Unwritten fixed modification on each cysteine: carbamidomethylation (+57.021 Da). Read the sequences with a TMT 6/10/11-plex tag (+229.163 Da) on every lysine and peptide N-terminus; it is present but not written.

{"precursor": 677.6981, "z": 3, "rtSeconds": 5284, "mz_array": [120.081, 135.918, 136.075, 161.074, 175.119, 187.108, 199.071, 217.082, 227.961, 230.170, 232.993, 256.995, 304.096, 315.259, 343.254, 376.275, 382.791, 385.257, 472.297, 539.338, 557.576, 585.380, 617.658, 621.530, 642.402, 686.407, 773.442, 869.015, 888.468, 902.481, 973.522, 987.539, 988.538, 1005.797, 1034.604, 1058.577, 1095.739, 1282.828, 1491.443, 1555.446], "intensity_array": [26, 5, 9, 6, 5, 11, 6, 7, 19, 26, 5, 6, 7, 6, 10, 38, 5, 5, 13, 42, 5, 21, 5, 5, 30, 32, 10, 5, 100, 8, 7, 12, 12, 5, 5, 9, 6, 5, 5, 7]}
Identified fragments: 376.275 (y1 +K), 539.338 (y2 +Y), 686.407 (y3 +F), 902.481 (y5 +SE), 973.522 (y6 +A), 343.254 (b1 +I), 472.297 (b2 +E), 585.380 (b3 +I), 642.402 (b4 +G), 773.442 (b5 +M), 888.468 (b6 +D), 987.539 (b7 +V), 1058.577 (b8 +A), 315.259 (a1), 199.071 (internal SE-H2O), 217.082 (internal SE), 304.096 (internal GMD), 120.081 (immonium F), 136.075 (immonium Y), 230.170 (whole tag), 988.538 (b7 iso1)
First choice: IEIGMDVAASEFYK 0.99
Modifications: only the fixed ones
Chemical formula: C87[13C]8H149N17[15N]2O27S
Precursor mass error: -3.7 ppm
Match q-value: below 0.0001
Protein match: Enolase (Eno, P15007)
Location: 307-320
Organism: Drosophila melanogaster
Observed mass: 2030.072 Da
Order not fixed by the main ion series: S10-E11

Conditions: Material from Drosophila melanogaster was analysed. Experimental condition: material: embryos; time: 18-24 h after egg laying; extract: anti-HA immunoprecipitation; mixed conditions: BRWD3-HA IP and Oregon-R control IP, 3 replicates each. Digested with trypsin. The measurements used Orbitrap Fusion as the mass spectrometer and HCD for fragmentation.